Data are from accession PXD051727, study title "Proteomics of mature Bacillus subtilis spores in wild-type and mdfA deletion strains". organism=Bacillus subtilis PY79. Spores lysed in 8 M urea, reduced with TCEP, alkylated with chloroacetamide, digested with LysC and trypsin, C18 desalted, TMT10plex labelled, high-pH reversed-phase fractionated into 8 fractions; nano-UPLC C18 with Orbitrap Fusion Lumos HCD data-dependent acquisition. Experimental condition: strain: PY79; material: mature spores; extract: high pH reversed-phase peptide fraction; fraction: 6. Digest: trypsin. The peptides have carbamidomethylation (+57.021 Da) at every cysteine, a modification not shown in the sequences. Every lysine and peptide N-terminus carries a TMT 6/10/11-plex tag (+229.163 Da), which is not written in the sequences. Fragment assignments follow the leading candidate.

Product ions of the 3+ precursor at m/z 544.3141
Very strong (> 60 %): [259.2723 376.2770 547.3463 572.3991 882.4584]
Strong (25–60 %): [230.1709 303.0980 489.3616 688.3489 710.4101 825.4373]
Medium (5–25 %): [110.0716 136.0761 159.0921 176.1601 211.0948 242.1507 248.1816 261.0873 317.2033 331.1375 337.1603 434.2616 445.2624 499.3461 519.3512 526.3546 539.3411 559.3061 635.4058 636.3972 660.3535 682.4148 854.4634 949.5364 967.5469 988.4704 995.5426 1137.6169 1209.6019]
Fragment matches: 376.28: y1+, 489.36: y2+, 636.40: y3+, 434.26: b2+, 547.35: b3+, 710.41: b4+, 825.44: b5+, 882.46: b6+, 995.54: b7+, 572.40: y3-CH4SO+, 519.35: a3+, 682.41: a4+, 854.46: a6+, 967.55: a7+, 136.08: imm(Y), 230.17: tag ion
Peptide call: FGLYDGIM[+15.9949]IK (confidence 0.99)
Modified residues: oxidation on M8
Formula: C71[13C]8H125N13[15N]2O19S
Explained intensity: 59%
Bond coverage: 8 of 9
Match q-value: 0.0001
Residues the ladder does not order: F1-G2